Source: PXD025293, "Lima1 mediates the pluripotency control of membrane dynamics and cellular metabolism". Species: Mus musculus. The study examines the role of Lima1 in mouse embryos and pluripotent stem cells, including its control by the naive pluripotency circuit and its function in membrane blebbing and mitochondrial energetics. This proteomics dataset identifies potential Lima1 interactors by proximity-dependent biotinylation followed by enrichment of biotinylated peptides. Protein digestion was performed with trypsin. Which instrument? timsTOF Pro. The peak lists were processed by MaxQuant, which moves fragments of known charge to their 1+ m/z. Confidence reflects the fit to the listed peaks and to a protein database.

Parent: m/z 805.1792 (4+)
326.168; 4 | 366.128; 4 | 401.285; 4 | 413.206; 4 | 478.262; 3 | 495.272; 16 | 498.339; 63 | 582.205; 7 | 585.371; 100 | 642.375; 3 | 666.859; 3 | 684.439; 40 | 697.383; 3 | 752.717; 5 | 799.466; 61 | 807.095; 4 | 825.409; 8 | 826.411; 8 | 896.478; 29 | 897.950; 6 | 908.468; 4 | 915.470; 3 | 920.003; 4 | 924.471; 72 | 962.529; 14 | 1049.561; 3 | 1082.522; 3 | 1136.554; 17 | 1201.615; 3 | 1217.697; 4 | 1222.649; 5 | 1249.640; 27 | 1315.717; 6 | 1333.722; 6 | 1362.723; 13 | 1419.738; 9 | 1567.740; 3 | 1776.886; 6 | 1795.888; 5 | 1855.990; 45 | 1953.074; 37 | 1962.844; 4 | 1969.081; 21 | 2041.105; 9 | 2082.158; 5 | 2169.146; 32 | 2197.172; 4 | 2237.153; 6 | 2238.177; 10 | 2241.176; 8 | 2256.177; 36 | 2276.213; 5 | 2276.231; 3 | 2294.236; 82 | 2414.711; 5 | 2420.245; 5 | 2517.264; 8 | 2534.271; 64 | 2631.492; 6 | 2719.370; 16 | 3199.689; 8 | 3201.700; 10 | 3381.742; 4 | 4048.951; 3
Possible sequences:
1. PFLHLC[Carbamidomethyl]GVPDLIGLLHGISESYDVSPLLR: secure, 99%
Modified residues: carbamidomethylation on C6; Calculated mass: 3216.7005 Da; Precursor mass error: -4.0 ppm; Intensity explained: 82%; Source protein: HEAT repeat-containing protein 1 (Heatr1, G3X9B1); Protein's organism: Mus musculus; Measured neutral mass: 3216.688 Da; Stretches of unproven order: P1-H4, L5-G7, L14-I18, S19-E20, L27-R29
Fragment assignments:
y5 585.371
y21 2294.236
b8 924.471
b23 2534.271
y4 498.339
y7 799.466
y17 1855.990
y6 684.439
b18 1953.074
b21 2256.177
b20 2169.146
a8 896.478
b11 1249.640
y18 1969.081
b10 1136.554
b4 495.272
y8 962.529
b12 1362.723
b21-H2O 2238.177
b13 1419.738
b7 M+1 826.411
b7 825.409
y19 2082.158
PDL internal 326.168
y3 401.285
b7++ 413.206
SYD internal 366.128
y20 2197.172
y21-H2O 2276.231
y9 1049.561